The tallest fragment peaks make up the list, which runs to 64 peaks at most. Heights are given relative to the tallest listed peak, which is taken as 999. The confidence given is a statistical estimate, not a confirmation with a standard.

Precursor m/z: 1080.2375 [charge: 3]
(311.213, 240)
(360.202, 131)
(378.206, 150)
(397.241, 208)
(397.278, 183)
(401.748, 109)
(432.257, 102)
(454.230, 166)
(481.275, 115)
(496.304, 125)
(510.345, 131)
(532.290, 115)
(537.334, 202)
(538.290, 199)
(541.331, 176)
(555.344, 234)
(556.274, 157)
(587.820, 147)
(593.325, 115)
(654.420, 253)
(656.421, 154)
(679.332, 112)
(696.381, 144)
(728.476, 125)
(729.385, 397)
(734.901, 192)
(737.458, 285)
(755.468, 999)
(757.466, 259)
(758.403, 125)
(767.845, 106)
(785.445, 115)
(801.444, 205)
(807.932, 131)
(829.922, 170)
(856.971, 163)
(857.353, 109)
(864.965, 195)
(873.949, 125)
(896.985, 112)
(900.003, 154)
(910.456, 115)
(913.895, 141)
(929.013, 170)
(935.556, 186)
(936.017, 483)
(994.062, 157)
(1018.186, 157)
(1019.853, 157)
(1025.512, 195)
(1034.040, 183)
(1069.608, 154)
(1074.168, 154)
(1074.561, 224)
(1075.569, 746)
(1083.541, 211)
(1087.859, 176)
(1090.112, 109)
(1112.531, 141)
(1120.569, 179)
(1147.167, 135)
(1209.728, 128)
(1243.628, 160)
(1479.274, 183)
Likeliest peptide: AVIISAVTPIMIQNESNPEGVPLSVFDEIR [90%]
Mods: none | Calculated mass: 3237.6955 Da | Mass error: -1.5 ppm | Intensity explained: 37% | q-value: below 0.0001 | Measured neutral mass: 3237.691 Da | Order not shown by the fragments: A1-I4, S5-A6, P9-I12, Q13-E15, S16-N17, P18-G20, P22-V25, F26-R30
Fragment ions:
397.241  internal-VPLS
397.278  b4+
537.334  b6-H2O+
538.290  y9++
555.344  b6+
587.820  y10++
593.325  internal-PEGVPL
654.420  b7+
679.332  y5+
729.385  y13++
737.458  b8-H2O+
755.468  b8+
829.922  y15++
1074.561  precursor-NH3+++
1075.569  y9+
1209.728  b12+

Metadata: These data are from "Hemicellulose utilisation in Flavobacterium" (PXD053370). The sample was taken from Flavobacterium sp. F52. Sample details: strain: DSM2064 (UW101); material: whole cells; medium: minimal A medium with xyloglucan. Protease for the digest: trypsin. The experiment used Orbitrap Fusion as its mass spectrometer.